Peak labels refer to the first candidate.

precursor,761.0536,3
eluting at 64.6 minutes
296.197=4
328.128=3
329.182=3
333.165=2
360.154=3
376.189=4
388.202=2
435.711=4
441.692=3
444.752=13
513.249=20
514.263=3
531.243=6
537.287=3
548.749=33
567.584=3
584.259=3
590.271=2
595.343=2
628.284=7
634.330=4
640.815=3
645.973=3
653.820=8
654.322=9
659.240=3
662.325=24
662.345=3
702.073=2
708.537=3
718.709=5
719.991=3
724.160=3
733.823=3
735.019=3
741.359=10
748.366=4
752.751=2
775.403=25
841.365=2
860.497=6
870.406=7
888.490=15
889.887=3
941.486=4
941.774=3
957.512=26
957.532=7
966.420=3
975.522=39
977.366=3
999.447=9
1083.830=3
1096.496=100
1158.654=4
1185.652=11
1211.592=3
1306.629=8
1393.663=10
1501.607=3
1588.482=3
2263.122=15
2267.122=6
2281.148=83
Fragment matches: y3 +NSR 376.189, y4 +H 513.249, y5 +D 628.284, y6 +I 741.359, y7 +E 870.406, y7 2+ 435.711, y8 +E 999.447, y9 +P 1096.496, y9 2+ 548.749, y11 +PL 1306.629, y11 2+ 653.820, y12 +S 1393.663, b5 662.325, b6 +L 775.403, b6 2+ 388.202, b7 +I 888.490, b7 2+ 444.752, b8 +S 975.522, b10 +PL 1185.652, b8-H2O 957.512, a5 634.330, a7 860.497, precursor 2281.148, y11 2+ iso1 654.322
Best candidate: RLDNYLISPLPEEIDHNSR
Assignment confidence: near certain
Chemical formula: C99H157N29O33 | Precursor error: -4.8 ppm | Intensity explained: 77% | Protein match: Chloride intracellular channel protein (clic2, A0A8D0A7S6) | Protein positions: 142-160 | Observed mass: 2280.139 Da | Residues the ladder does not order: R1-Y5, P9-L10, N17-R19

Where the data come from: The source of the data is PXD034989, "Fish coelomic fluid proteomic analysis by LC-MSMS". The digest was prepared with trypsin. Instrument | timsTOF Pro.